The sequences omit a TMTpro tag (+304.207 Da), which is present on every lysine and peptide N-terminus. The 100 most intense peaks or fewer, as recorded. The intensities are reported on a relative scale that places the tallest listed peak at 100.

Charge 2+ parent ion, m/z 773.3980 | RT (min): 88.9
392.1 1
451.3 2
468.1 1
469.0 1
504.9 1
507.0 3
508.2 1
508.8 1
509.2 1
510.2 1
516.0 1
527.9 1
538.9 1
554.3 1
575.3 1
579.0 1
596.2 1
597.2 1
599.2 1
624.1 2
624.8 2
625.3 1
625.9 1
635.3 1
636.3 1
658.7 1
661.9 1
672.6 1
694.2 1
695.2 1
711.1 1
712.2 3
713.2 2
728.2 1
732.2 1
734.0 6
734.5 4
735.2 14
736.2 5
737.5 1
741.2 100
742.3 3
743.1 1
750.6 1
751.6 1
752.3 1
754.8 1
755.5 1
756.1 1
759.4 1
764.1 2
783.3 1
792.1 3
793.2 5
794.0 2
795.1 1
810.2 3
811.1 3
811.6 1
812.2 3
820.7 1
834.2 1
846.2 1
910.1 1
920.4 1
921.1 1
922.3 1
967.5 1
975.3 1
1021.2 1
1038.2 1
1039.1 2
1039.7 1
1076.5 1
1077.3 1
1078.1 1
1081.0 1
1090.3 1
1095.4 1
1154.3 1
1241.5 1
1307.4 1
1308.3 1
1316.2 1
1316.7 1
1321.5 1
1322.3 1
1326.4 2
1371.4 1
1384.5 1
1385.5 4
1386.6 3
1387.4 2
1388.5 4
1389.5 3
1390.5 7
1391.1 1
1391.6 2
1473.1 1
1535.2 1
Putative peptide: SDEAIM(ox)ASFVR (confidence 90%)
Calculated mass: 1544.7829 Da
Neutral mass: 1544.781 Da
Annotation:
b2: 507.0

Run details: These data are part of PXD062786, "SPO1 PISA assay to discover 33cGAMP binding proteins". This sample is of Bacillus phage SPO1 origin. The study asks which proteins in Bacillus phage SPO1-infected cell lysate bind the bacterial immune signal 3′3′-cGAMP, as part of discovering the anti-CBASS protein Acb4. Lysates were incubated with buffer, 3′3′-cGAMP or 3′3′-cGG, heated across a temperature gradient, and the soluble proteins were compared by TMT-multiplexed proteome integral solubility alteration (PISA) proteomics. Conditions of this sample: material: phage-infected cell lysate; extract: soluble protein after heat treatment (PISA); multiplexed conditions: buffer control, 3′3′-cGAMP 200 µM, 3′3′-cGG 200 µM; heat gradient 48–58 °C. Cleaved with trypsin. The instrument was Orbitrap Eclipse, and the fragmentation method was CID. Fragment tolerance: 0.5 m/z.